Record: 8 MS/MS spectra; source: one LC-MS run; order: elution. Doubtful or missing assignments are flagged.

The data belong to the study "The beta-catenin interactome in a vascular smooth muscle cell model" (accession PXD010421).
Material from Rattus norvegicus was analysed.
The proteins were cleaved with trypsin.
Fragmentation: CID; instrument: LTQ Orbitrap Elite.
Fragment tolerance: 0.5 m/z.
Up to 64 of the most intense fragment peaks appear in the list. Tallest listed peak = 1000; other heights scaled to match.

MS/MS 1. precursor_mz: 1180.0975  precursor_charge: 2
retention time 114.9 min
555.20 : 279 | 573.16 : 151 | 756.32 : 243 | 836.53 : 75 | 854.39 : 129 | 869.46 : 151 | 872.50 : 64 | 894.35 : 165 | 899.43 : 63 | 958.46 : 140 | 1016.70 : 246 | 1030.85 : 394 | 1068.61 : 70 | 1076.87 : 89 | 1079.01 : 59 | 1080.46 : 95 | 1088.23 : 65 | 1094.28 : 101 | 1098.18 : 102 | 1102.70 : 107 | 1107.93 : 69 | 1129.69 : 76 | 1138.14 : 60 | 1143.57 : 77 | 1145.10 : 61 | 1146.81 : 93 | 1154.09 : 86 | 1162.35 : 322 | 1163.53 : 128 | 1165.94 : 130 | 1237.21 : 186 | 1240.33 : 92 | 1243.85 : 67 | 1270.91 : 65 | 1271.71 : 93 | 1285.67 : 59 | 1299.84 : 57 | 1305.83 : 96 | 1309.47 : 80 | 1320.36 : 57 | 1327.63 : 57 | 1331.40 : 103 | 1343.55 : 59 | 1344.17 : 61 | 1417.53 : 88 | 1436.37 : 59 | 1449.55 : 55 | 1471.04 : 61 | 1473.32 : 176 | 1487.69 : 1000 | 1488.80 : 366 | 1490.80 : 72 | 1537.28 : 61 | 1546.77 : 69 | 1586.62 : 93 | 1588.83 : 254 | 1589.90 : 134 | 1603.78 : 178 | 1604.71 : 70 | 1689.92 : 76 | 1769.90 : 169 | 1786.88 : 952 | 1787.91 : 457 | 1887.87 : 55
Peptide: (+57.02)-IEGSEPTTPFNLFIGNLNPNK
Certainty: uncertain, 55%
Other possibilities: IE(+57.02)GSEPTTPFNLFIGNLNPNK, outside chance, 15%
These differ only in where the modification sits.
Assigned peaks under the best match: 756.32 y7, 869.46 y8, 1016.70 y9, 1129.69 y10, 1487.69 y13, 1588.83 y14, 1689.92 y15, 1786.88 y16, 958.46 y17²⁺, 1030.85 y19²⁺, 573.16 b5, 872.50 b8, 1343.55 b12, 1490.80 b13, 1603.78 b14, 1887.87 b17, 836.53 y15-H2O²⁺, 1769.90 y16-NH3, 555.20 b5-H2O, 854.39 b8-H2O, 1488.80 y13 iso1, 1589.90 y14 iso1, 1604.71 b14 iso1, 1787.91 y16 iso1

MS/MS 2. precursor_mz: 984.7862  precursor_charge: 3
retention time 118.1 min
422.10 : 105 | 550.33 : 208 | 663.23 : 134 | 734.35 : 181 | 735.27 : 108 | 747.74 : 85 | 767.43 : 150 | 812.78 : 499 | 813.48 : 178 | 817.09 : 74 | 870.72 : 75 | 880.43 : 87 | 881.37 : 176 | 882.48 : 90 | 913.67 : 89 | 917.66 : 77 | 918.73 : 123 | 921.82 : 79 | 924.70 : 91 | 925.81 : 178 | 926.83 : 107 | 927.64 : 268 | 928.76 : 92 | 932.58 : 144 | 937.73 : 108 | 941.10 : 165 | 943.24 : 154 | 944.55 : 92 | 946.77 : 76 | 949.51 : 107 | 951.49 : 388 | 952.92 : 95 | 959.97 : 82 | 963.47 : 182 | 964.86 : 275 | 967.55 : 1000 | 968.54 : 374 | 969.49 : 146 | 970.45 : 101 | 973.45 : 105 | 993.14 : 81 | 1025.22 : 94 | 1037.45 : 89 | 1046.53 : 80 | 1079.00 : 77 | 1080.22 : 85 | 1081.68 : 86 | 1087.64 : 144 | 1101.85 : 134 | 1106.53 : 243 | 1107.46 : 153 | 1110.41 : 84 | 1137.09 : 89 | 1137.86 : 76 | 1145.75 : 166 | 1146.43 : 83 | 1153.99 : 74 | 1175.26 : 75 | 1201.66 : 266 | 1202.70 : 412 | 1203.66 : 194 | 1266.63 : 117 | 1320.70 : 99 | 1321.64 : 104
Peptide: (+57.02)-YKDEDGDLITIFDSSDLSFAIQC(+57.02)SR
Certainty: outside chance, 25%
Other possibilities: none found
Assigned peaks: 422.10 y3, 550.33 y4, 663.23 y5, 881.37 y7, 1081.68 y9, 817.09 y14²⁺, 1037.45 y18²⁺, 880.43 b7, 1106.53 b9, 1320.70 b11, 993.14 b17²⁺, 1110.41 b19²⁺, 1145.75 b20²⁺, 951.49 y8-NH3, 927.64 b16-H2O²⁺, 734.35 y6 or b12²⁺, 882.48 y7 iso1, 1107.46 b9 iso1, 1321.64 b11 iso1

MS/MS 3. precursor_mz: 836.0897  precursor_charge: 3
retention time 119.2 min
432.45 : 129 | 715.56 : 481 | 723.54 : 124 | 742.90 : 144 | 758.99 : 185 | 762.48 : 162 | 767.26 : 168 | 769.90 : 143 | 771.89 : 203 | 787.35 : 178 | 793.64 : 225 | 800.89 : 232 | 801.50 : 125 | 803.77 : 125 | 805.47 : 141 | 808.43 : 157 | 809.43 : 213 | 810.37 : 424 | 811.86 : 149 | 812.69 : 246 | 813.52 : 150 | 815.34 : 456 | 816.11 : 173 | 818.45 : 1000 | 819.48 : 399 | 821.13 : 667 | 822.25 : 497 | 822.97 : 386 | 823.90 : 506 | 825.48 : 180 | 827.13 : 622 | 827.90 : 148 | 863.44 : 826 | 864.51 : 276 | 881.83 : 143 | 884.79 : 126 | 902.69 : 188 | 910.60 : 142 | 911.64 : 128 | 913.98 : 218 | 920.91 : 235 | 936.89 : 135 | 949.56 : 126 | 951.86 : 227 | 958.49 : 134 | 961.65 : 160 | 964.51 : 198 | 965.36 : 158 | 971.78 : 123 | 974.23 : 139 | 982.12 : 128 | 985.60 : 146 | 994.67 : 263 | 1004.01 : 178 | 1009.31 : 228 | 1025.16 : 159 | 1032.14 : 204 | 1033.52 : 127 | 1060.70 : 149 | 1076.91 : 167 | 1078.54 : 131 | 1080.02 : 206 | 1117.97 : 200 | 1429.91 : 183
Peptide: (+57.02)-SWGLGFLPQASIDLTPQTFNEK
Certainty: uncertain, 40%
Other possibilities: none found
Assigned peaks: 863.44 y7, 432.45 y7²⁺, 964.51 y8, 1004.01 y18²⁺, 818.45 b7, 1429.91 b13, 715.56 b13²⁺, 771.89 b14²⁺, 985.60 b18²⁺, 819.48 b7 iso1, 864.51 y7 iso1

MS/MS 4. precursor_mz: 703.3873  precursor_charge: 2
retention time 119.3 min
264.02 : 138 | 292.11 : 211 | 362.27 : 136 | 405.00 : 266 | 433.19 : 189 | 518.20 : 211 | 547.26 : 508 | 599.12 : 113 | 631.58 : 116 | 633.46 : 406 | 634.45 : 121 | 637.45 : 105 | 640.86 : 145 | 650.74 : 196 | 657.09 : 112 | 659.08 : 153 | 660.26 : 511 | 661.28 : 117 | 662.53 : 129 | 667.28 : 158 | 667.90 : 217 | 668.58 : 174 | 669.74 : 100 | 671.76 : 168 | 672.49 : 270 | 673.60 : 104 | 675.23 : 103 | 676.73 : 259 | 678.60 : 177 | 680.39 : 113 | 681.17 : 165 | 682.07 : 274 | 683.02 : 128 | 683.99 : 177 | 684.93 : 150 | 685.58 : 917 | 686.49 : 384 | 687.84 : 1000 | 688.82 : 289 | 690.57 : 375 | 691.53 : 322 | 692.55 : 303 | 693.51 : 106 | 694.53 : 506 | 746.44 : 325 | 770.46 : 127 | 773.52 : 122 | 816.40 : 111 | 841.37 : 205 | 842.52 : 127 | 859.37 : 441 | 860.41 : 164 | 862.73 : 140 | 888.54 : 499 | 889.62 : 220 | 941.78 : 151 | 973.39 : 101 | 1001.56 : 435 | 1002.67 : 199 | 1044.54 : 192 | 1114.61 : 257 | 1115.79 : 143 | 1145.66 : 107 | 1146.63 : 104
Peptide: unknown

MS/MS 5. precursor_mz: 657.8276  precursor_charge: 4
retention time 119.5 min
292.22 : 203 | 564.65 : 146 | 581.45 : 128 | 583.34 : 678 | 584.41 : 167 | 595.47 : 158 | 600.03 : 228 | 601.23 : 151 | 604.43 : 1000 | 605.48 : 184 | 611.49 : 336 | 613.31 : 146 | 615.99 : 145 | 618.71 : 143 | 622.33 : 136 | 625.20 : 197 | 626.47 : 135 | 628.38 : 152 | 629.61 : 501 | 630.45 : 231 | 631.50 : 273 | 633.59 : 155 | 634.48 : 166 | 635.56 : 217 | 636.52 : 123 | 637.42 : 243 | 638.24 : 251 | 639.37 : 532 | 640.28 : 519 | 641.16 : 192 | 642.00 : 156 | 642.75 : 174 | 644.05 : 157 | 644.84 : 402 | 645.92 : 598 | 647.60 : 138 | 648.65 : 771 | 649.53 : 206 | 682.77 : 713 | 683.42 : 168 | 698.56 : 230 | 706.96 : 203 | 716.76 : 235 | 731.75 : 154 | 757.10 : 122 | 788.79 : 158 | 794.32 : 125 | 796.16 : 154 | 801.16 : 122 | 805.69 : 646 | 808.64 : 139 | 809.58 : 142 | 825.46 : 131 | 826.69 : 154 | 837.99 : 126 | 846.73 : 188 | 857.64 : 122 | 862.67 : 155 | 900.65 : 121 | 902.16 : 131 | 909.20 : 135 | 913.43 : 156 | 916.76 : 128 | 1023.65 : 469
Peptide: ITHEVDELTQIIADVSQDPTLPR + a potassium ion in place of a proton (+37.956 Da) (site open)
Certainty: probable, 90%
Other possibilities: none found
Assigned peaks: 583.34 y5, 698.56 y6, 913.43 y8, 618.71 y11²⁺, 796.16 y14²⁺, 846.73 y15²⁺, 805.69 y21³⁺, 902.16 b16²⁺, 1023.65 b18²⁺, 584.41 y5 iso1

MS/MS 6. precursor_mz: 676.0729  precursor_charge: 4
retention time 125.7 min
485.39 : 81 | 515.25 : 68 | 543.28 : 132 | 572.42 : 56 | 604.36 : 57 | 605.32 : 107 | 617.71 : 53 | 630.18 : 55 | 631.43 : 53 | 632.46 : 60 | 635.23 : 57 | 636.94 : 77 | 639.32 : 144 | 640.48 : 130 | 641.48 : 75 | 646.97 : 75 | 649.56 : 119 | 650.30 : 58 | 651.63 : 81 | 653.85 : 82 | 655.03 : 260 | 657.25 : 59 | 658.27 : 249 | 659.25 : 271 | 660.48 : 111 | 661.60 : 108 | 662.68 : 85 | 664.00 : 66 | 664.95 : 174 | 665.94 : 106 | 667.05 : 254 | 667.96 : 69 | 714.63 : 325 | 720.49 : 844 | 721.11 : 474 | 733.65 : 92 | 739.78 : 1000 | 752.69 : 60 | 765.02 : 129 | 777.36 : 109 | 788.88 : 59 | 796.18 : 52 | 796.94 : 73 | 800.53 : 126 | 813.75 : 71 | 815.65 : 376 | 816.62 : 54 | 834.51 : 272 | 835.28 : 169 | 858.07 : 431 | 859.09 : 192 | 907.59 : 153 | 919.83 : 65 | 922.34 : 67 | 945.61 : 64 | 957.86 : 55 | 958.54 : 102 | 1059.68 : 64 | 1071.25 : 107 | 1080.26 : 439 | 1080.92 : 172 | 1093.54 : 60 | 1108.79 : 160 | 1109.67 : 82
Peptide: (+57.02)-SLDGIPFTVDAC(+57.02)GLIHC(+57.02)IEDFHK
Certainty: outside chance, 25%
Other possibilities: SLD(+57.02)GIPFTVDAC(+57.02)GLIHC(+57.02)IEDFHK, outside chance, 5%
These differ only in where the modification sits.
Assigned peaks under the best match: 765.02 y12²⁺, 800.53 y13²⁺, 858.07 y14²⁺, 907.59 y15²⁺, 1080.26 y18²⁺, 720.49 y18³⁺, 777.36 y20³⁺, 815.65 y21³⁺, 543.28 b5, 657.25 y5-H2O, 658.27 y5-NH3 or b12-H2O²⁺

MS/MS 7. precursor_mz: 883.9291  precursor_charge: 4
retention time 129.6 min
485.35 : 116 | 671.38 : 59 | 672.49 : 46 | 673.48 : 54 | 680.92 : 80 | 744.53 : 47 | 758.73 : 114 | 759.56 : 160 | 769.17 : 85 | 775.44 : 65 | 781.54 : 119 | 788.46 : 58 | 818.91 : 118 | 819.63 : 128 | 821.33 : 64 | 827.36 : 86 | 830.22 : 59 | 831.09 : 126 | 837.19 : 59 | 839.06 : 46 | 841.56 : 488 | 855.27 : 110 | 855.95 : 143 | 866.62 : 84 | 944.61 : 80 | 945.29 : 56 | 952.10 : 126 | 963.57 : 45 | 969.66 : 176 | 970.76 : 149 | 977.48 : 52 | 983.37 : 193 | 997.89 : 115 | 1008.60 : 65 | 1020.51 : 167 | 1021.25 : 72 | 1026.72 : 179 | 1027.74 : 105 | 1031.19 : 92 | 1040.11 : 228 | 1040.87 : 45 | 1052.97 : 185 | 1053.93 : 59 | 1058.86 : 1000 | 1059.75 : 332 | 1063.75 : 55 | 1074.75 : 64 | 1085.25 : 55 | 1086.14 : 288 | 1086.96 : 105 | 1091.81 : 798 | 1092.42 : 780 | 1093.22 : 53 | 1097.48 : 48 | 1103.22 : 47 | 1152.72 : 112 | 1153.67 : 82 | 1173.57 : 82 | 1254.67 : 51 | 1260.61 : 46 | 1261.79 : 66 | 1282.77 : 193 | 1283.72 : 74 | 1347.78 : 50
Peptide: LFVGGLNFNTDEQALEDHFSSFGPISEVVVVK + a calcium ion in place of two protons (+37.947 Da) (site open)
Certainty: uncertain, 40%
Other possibilities: none found
Assigned peaks: 759.56 y7, 969.66 y9, 485.35 y9²⁺, 1026.72 y10, 1173.57 y11, 1260.61 y12, 1347.78 y13, 1058.86 y29³⁺, 1091.81 y30³⁺, 1063.75 b10, 1282.77 b23²⁺, 1008.60 y10-H2O, 944.61 b9-H2O, 673.48 a7, 1027.74 y10 iso1

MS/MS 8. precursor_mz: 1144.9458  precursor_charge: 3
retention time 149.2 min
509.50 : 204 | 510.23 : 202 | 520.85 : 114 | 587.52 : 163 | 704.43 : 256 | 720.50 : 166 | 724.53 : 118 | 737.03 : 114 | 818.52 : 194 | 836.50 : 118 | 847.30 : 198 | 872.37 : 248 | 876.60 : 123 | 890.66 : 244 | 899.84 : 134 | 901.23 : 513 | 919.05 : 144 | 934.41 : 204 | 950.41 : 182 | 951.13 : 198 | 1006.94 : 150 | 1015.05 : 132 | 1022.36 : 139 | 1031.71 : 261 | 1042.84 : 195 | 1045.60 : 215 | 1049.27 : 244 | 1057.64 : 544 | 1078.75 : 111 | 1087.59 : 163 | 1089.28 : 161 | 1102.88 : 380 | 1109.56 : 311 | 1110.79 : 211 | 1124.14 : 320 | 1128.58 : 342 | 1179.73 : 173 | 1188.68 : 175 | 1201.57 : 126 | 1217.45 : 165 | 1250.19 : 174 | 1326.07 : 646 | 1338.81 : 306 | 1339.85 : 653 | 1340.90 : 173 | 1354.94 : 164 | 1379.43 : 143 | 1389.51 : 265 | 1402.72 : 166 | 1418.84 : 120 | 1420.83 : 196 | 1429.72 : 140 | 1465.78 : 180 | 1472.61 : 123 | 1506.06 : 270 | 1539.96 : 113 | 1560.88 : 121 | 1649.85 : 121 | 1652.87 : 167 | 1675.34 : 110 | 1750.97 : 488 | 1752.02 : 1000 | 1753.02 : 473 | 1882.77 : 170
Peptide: QSPAQVIPLADYYIIAGVIYQAPDLGSVINSR at M+1
Certainty: outside chance, 30%
Other possibilities: QSPAQVIPLADYYIIAGVIYQ(+0.98)APDLGSVINSR, outside chance, 25%
Deamidation and a 13C precursor both add about 1 Da.
Assigned peaks under the best match: 1057.64 y10, 1128.58 y11, 1354.94 y25²⁺, 1652.87 y31²⁺, 724.53 b7, 934.41 b9, 872.37 b16²⁺, 901.23 b17²⁺, 950.41 b18²⁺, 1006.94 b19²⁺, 1379.43 b26²⁺, 1472.61 b28²⁺, 1429.72 b13-NH3